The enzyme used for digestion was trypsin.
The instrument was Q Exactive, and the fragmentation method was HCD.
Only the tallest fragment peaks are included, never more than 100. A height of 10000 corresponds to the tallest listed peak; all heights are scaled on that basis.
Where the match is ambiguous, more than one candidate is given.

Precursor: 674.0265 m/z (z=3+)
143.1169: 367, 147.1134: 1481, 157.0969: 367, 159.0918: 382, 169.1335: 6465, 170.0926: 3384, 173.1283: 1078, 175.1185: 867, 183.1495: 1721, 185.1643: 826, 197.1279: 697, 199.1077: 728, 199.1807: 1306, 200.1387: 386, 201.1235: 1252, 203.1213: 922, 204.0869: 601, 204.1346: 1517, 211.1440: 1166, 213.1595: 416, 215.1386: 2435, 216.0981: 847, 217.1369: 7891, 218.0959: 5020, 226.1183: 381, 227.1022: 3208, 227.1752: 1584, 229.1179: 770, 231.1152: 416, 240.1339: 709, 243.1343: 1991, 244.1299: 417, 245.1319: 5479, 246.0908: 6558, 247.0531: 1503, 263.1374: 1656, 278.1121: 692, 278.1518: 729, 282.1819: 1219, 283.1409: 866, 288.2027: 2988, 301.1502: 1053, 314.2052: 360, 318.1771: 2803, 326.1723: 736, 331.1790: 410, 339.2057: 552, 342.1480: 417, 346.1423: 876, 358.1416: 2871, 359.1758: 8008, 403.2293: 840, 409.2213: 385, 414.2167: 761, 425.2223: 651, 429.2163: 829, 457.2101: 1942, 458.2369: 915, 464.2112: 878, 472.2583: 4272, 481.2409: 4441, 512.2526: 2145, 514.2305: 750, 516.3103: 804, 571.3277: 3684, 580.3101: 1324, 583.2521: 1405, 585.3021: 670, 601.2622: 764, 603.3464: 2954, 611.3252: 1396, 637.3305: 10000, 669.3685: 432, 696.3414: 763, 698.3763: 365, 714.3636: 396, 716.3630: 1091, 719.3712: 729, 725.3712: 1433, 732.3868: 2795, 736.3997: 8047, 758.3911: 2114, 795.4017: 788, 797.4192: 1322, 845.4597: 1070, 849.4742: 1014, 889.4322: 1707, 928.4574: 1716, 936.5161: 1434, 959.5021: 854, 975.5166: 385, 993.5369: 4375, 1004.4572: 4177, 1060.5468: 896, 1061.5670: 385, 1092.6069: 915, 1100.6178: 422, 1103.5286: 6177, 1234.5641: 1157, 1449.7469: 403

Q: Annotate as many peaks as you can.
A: [(147.11, "y1+"), (204.13, "y2+"), (318.18, "y3+"), (481.24, "y4+"), (580.31, "y5+"), (637.33, "y6+"), (736.40, "y7+"), (936.52, "y9+"), (993.54, "y10+"), (1092.61, "y11+"), (1449.75, "y14+"), (725.37, "y14++"), (246.09, "b2+"), (359.18, "b3+"), (472.26, "b4+"), (571.33, "b5+"), (797.42, "b7+"), (928.46, "b8+"), (301.15, "y3-NH3+"), (464.21, "y4-NH3+"), (719.37, "y7-NH3+"), (716.36, "y14-H2O++"), (342.15, "b3-NH3+"), (218.10, "a2+"), (331.18, "a3+"), (157.10, "internal VG"), (169.13, "internal VP-CO"), (173.13, "internal SI-CO"), (185.16, "internal IV-CO"), (197.13, "internal VP"), (199.11, "internal PE-CO"), (199.18, "internal II-CO"), (201.12, "internal SI"), (203.12, "internal MV-CO"), (213.16, "internal IV"), (217.14, "internal MI-CO"), (226.12, "internal VGS-H2O"), (227.10, "internal PE"), (227.18, "internal II"), (231.12, "internal MV"), (244.13, "internal VGS"), (245.13, "internal MI"), (263.14, "internal VY"), (278.11, "internal YN"), (326.17, "internal VPE"), (358.14, "internal PEM"), (457.21, "internal VPEM"), (514.23, "internal PEMVG"), (601.26, "internal PEMVGS")]

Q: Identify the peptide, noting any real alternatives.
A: {"NMIIVPEMVGSIVGVYNGK": 0.99}

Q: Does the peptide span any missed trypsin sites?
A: No missed cleavages.

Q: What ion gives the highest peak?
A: The identity of the m/z 637.3305 peak is y6+: the last 6 residues (GVYNGK), charge 1+.